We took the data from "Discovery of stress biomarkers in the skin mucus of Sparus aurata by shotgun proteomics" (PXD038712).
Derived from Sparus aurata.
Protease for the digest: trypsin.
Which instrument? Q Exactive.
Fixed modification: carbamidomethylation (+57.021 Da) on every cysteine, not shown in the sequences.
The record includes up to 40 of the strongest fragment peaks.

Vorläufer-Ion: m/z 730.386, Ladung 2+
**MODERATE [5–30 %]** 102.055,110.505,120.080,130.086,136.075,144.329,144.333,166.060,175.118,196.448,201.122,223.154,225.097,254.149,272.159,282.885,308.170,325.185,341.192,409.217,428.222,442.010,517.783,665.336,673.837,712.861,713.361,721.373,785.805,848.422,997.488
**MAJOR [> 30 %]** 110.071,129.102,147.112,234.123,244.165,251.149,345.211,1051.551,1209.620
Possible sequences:
1. LHGTPINVEASHGK (0.99)
PTMs: none
Formula: C63H102N20O20
Bonds covered: 7 of 13
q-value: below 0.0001
From protein: RNA binding motif protein 4.3 (LOC115589474, A0A671XU97)
Protein positions: 60-73
Protein's organism: Sparus aurata
Neutral mass: 1458.757 Da
Order taken from the database: P5-A10, H12-G13
What each peak is: {"y(1)+ +K": 147.11, "y(3)+ +HG": 341.19, "y(4)+ +S": 428.22, "y(10)+": 1051.55, "y(12)+ +GT": 1209.62, "y(13)++ +H": 673.84, "b(2)+ +LH": 251.15, "b(3)+ +G": 308.17, "b(4)+ +T": 409.22, "y(1)-H2O+": 129.10, "y(1)-NH3+": 130.09, "y(13)-NH3++": 665.34, "a(2)+": 223.15, "prec-H2O++": 721.37, "SH internal": 225.10, "PIN internal": 325.19, "imm. E": 102.06, "imm. H": 110.07}